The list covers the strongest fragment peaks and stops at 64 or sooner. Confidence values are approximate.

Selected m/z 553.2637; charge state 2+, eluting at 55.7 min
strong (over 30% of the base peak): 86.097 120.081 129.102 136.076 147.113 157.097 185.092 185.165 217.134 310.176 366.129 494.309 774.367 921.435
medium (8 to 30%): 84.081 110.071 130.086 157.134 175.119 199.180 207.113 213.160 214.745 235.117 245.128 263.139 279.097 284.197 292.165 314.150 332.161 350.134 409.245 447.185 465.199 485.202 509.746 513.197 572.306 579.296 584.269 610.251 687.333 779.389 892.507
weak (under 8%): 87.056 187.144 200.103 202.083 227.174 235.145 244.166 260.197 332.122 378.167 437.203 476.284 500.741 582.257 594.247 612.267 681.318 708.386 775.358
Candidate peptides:
1. SPFSDYVYK (0.99)
Modifications: none | Molecular formula: C53H72N10O16 | Explained intensity: 67% | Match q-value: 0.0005 | Measured neutral mass: 1104.513 Da | Peptide ends: one end was not made by the enzyme | Residues whose order the peaks leave open: none
Matched peaks: [(84.081, "immonium K-NH3"), (120.081, "immonium F"), (129.102, "y1-H2O"), (130.086, "y1-NH3"), (136.076, "immonium Y"), (147.113, "y1"), (157.097, "a2"), (185.092, "b2"), (217.134, "PF-CO internal"), (235.145, "YV-CO internal"), (245.128, "PF internal"), (263.139, "YV internal"), (279.097, "DY internal"), (292.165, "y2-H2O"), (310.176, "y2"), (314.150, "b3-H2O"), (332.122, "FSD-H2O internal"), (332.161, "b3"), (350.134, "FSD internal"), (366.129, "SDY internal"), (378.167, "DYV internal"), (409.245, "y3"), (447.185, "PFSD internal"), (465.199, "SDYV internal"), (500.741, "y8-H2O++"), (509.746, "y8++"), (513.197, "FSDY internal"), (572.306, "y4"), (610.251, "PFSDY internal"), (687.333, "y5"), (774.367, "y6"), (921.435, "y7")]

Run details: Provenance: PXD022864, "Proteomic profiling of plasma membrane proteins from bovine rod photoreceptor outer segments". Species listed for the study: Bos taurus and Mus musculus. Sample conditions: material: retina serial section; section number: 3. Protein cleavage by trypsin. How were the spectra acquired? On Q Exactive HF, using HCD.